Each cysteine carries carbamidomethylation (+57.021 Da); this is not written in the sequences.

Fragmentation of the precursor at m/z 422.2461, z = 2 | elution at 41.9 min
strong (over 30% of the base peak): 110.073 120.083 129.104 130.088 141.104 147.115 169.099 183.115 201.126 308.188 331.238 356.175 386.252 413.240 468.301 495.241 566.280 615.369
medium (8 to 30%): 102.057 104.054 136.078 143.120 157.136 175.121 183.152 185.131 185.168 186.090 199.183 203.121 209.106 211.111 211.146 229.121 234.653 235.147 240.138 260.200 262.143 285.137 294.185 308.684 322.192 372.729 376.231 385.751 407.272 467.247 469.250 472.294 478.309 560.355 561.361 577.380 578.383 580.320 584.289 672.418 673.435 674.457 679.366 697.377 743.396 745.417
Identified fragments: y1 +K 147.115; y2 +L 260.200; y3 +A 331.238; y4 +H 468.301; y4++ 234.653; y5 +F 615.369; y5++ 308.188; b2 +EV 229.121; b5 +FHA 584.289; b6 +L 697.377; y1-H2O 129.104; y1-NH3 130.088; b2-H2O 211.111; b4-H2O 495.241; b5-H2O 566.280; b6-H2O 679.366; a1 102.057; a2 201.126; p-H2O++ 413.240; AL-CO internal 157.136; AL internal 185.131; HA internal 209.106; FH internal 285.137; HAL internal 322.192; FHA internal 356.175; immonium H 110.073; immonium F 120.083
Candidates: {"EVFHALK": "near certain, 98%"}
PTMs: none
Formula: C40H62N10O10
Precursor mass error: +14.9 ppm
Explained intensity: 62%
Bond coverage: 5 of 6
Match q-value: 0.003
From protein: Enolase (eno, A0AAW9JYH5)
Location: 184-190
Protein's organism: Carnobacterium maltaromaticum
Measured neutral mass: 842.478 Da
Peptide ends: one end was not made by the enzyme
Order not shown by the fragments: E1-V2

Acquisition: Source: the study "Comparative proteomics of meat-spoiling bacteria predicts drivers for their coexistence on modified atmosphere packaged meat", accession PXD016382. Sample conditions: material: bacterial cells; medium: meat simulation medium; time: exponential growth phase. Enzymatic digestion was performed using trypsin. The instrument was Q Exactive HF-X, and the fragmentation method was HCD.